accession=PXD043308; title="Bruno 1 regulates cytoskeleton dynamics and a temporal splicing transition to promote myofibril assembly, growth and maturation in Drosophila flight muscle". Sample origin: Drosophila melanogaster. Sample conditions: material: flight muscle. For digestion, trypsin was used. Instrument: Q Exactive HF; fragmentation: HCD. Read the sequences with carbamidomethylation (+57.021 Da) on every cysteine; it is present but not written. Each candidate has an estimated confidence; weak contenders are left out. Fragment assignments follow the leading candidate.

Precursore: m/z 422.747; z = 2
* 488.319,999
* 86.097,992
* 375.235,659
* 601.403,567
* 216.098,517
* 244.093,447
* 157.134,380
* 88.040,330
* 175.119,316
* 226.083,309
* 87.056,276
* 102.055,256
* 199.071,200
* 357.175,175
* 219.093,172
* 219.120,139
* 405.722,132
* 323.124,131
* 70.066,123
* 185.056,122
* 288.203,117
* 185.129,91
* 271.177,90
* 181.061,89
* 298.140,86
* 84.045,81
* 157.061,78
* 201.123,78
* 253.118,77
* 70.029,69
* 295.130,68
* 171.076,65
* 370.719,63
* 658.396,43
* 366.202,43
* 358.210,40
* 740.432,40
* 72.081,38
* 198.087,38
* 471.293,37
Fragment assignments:
ion	m/z
immonium E-H2O	84.045
immonium L/I	86.097
a_1	87.056
immonium E	102.055
y_1	175.119
int. LS	201.123
a_2	216.098
b_2-H2O	226.083
b_2	244.093
y_2-NH3	271.177
y_2	288.203
b_3	357.175
y_3-NH3	358.210
y_3	375.235
y_4-NH3	471.293
y_4	488.319
y_5	601.403
Candidate: NELLSLR 0.90 / NEIISIR 0.10
Leucine and isoleucine cannot be told apart here.
Modified residues: none
Calculated mass: 843.4814 Da
Matched intensity: 69%
Cleavages seen: 5 of 6
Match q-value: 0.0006
Order not shown by the fragments: N1-E2